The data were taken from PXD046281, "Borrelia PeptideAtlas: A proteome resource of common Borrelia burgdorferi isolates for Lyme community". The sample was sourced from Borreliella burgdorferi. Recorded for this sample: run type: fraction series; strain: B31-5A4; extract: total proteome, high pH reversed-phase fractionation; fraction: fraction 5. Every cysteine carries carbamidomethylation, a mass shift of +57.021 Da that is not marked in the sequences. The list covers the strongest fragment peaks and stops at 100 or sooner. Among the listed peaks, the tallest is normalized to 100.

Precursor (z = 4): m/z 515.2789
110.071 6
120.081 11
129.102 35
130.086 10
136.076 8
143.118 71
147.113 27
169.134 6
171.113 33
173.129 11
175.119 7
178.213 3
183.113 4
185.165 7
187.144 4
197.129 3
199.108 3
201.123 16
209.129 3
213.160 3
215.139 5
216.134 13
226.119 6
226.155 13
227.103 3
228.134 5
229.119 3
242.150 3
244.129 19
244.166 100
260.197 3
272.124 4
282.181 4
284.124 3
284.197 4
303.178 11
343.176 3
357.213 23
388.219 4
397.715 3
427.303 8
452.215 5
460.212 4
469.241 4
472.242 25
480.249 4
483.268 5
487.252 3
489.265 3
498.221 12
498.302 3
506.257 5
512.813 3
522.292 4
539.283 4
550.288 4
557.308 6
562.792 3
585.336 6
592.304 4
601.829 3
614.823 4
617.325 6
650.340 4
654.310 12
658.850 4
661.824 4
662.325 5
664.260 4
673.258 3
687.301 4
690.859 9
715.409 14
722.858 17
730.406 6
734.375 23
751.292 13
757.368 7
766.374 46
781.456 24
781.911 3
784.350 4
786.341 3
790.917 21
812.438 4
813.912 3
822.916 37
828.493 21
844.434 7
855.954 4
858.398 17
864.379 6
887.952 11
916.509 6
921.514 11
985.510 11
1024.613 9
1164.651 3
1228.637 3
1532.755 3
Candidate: AVISSEDKGM(+15.99)PVISLRDPK
Estimated probability: 99%
Mods: oxidation on M10
Error: +1.8 ppm
Matched intensity: 37%
Peaks accounted for:
147.113,y1
244.166,y2
715.409,y6
828.493,y7
1024.613,y9
512.813,y9++
844.434,y15++
887.952,y16++
592.304,y16+++
171.113,b2
284.197,b3
129.102,y1-H2O
130.086,y1-NH3
226.155,y2-H2O
812.438,y15-CH4SO++
855.954,y16-CH4SO++
985.510,y18-NH3++
143.118,a2